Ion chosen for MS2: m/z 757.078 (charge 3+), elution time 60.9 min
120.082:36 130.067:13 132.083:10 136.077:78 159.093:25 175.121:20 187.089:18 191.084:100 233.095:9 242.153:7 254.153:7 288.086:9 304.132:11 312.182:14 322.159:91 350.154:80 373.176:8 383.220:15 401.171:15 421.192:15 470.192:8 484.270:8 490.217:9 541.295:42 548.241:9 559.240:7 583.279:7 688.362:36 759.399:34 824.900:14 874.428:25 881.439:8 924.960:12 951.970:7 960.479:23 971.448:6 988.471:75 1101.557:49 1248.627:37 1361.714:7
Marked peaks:
| m/z | ion |
|---|---|
| 120.08 | imm. F |
| 175.12 | y1 |
| 242.15 | b2 |
Matches: {"LQSLIAAQQQFVSDVSHELR": "uncertain, 60%"}
Measured neutral mass: 2268.212 Da

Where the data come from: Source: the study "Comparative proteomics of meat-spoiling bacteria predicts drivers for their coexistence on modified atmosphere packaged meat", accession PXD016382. Proteins were proteolysed with trypsin. Which instrument and fragmentation? Q Exactive HF-X and HCD.